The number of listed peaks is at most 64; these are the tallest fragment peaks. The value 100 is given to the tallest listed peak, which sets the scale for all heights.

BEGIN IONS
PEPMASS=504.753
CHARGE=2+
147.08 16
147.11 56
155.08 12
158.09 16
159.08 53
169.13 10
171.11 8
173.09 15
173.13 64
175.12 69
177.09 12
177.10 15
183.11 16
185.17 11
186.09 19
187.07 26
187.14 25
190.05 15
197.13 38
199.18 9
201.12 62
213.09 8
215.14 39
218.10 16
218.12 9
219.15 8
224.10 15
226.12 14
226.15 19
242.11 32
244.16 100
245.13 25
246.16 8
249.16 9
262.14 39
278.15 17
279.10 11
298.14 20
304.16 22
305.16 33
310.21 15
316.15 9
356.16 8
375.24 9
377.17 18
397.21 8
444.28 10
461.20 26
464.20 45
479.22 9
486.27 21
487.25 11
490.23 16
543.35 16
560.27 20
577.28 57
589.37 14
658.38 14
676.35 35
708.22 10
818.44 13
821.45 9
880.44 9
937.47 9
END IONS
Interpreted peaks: y1 147.11, a3 158.09, b3 186.09, y2 262.14, internal ISD-H2O 298.14, internal ISD 316.15, y3 377.17, y4 464.20, y5 577.28, y6 676.35, y8 880.44, y9 937.47
Leading candidate: AGGFVISDDK (very high)
Mods: none; Theoretical neutral mass: 1007.4924 Da; Explained intensity: 23%; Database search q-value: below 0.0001; Order not fixed by the main ion series: none

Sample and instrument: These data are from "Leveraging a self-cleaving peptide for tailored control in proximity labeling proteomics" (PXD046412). The sample is from Homo sapiens. Peptides were generated by digestion with trypsin. The instrument used was Q Exactive HF. Processing: isotope clusters collapsed and converted to charge 1; other peaks left as measured.